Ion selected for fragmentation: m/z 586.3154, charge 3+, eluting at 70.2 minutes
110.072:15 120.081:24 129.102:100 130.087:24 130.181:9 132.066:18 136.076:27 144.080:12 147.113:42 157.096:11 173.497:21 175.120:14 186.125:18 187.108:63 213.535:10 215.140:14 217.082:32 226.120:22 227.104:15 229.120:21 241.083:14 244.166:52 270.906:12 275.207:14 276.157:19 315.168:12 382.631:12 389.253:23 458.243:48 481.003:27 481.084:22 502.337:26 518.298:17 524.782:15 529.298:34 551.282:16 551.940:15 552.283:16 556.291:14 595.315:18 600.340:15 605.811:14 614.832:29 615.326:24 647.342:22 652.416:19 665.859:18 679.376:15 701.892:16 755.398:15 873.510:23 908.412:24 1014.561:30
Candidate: GAK(+58.01)LTPEEEEILNKK (fair)
Neutral mass: 1755.924 Da
Identified fragments: [(147.113, "y(1)"), (275.207, "y(2)"), (389.253, "y(3)"), (502.337, "y(4)"), (873.510, "y(7)"), (614.832, "y(10)++"), (315.168, "b(3)"), (529.298, "b(5)"), (755.398, "b(7)"), (129.102, "y(1)-H2O"), (130.087, "y(1)-NH3")]

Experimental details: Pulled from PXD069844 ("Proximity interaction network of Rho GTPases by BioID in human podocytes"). Taxonomy: Homo sapiens. Sample details: material: immortalized podocytes, streptavidin pulldown; treatment: BioID bait Cdc42; genotype: wild type. Digested with trypsin. Instrument used: Orbitrap Fusion.